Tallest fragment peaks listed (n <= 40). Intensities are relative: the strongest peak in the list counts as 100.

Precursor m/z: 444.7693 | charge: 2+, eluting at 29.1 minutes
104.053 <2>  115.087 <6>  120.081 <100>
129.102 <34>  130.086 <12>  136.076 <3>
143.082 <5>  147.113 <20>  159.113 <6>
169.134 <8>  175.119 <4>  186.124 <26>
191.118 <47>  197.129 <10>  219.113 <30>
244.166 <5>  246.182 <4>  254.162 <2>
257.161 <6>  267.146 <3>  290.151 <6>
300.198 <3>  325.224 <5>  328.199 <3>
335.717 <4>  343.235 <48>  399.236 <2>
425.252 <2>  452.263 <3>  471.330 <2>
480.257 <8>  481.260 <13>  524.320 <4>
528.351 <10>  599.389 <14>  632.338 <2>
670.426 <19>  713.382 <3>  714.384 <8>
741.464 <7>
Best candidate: FAAAGKPVK 99%
Formula: C42H69N11O10
Calculated mass: 887.5229 Da
Backbone bonds with an ion: 8 of 8
Interpreted peaks:
120.081 imm(F)
343.235 y3
191.118 a2
129.102 y1-H2O
219.113 b2
186.124 int GK
147.113 y1
670.426 y7
599.389 y6
130.086 y1-NH3
528.351 y5
197.129 int PV
169.134 int PV-CO
741.464 y8
290.151 b3
257.161 int AGK
115.087 int AA-CO
143.082 int AA
325.224 y3-H2O
246.182 y2
335.717 y7^2
300.198 y6^2
328.199 int AAGK
471.330 y4

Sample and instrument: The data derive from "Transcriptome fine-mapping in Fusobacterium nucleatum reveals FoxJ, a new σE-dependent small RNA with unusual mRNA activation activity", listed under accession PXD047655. Sample from Fusobacterium nucleatum subsp. nucleatum ATCC 23726. The sample: strain: ATCC 23726; material: cells; genome: NZ_CP028109.1. The proteins were cleaved with trypsin. Acquisition details: instrument Orbitrap Fusion, fragmentation HCD.